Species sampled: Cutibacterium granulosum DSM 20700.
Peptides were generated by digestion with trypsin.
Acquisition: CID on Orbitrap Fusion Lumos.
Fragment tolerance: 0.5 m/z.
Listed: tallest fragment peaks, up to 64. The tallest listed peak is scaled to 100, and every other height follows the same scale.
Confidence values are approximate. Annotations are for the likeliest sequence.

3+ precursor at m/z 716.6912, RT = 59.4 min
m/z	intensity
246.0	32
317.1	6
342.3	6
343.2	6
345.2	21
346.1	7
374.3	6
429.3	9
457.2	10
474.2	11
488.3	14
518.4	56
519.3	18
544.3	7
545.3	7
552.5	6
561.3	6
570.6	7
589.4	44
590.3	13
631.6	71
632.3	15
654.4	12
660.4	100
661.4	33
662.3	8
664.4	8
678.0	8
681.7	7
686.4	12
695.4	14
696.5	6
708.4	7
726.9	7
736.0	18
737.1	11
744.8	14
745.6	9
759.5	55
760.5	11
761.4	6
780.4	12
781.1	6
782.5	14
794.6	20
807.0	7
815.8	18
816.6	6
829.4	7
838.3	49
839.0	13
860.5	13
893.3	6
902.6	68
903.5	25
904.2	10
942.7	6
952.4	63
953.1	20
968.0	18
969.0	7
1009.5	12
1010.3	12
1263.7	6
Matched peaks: {"518.4": "y4", "589.4": "y5", "660.4": "y6", "759.5": "y7", "860.5": "y8", "794.6": "y14 2+", "838.3": "y15 2+", "902.6": "y16 2+", "952.4": "y17 2+", "246.0": "b2", "345.2": "b3", "474.2": "b4", "561.3": "b5", "708.4": "b6", "695.4": "b12 2+", "744.8": "b13 2+", "780.4": "b14 2+", "815.8": "b15 2+", "457.2": "b4-NH3", "544.3": "b5-NH3", "686.4": "b12-H2O 2+", "736.0": "b13-H2O 2+", "807.0": "b15-H2O 2+", "519.3": "y4 isotope", "590.3": "y5 isotope", "661.4": "y6 isotope", "760.5": "y7 isotope"}
Best hit: MNVESFNLDHTTVAAPFVR [99%]
Chemical formula: C95H146N26O29S
Calculated mass: 2147.0470 Da
Backbone bonds with an ion: 10 of 18
Source protein: S-ribosylhomocysteine lyase (luxS, A0A9X5LUC6)
Position in protein: 11-29
Taxon: Cutibacterium granulosum
Measured neutral mass: 2147.052 Da
Order not shown by the fragments: M1-N2, N7-T11, P16-R19